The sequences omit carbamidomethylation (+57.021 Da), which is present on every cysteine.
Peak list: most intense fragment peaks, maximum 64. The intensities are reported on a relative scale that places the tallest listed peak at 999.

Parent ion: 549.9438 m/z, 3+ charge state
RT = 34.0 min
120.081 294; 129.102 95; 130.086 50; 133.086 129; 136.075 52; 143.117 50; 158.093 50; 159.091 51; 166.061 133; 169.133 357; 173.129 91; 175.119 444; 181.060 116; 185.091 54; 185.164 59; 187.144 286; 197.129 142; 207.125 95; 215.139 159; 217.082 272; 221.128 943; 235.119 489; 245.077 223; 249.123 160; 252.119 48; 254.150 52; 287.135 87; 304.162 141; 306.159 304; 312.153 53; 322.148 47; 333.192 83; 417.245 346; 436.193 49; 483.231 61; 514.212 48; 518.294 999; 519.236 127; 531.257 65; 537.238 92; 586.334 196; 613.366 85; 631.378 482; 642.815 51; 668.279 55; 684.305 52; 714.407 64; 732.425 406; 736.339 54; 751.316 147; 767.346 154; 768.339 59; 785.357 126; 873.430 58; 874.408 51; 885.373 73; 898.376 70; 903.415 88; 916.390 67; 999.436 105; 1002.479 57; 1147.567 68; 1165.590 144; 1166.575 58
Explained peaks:
120.081,immonium F
158.093,y1-NH3
175.119,y1
187.144,internal TL-CO
197.129,internal TL-H2O
207.125,internal PH-CO
215.139,internal TL
221.128,a2
235.119,internal PH
249.123,b2
287.135,y2-NH3
304.162,y2
322.148,internal PHS
417.245,y3
436.193,internal PHSGG
483.231,b4
518.294,y4
537.238,internal PHSGGT
613.366,y5-H2O
631.378,y5
642.815,y12-H2O++
684.305,b7
732.425,y6
767.346,b8-H2O
785.357,b8
916.390,b9
999.436,b10-H2O
1147.567,y11-H2O
1165.590,y11
Best hit: TFPHSGGTMTLTLER (0.99)
Modifications: none
Chemical formula: C71H114N20O23S
Calculated monoisotopic mass: 1646.8086 Da
Precursor error: +0.6 ppm
Source protein: Uncharacterized protein (MXAN_4641, Q1D3G6)
Taxon: Myxococcus xanthus
Measured neutral mass: 1646.810 Da
Residues the ladder does not order: T1-F2, P3-H4, S5-G7

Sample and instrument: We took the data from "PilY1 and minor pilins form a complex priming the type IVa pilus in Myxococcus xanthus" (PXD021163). organism=Myxococcus xanthus DK 1622. Experimental condition: strain: DK1622 derivative. Protein cleavage by trypsin. The data come from Q Exactive.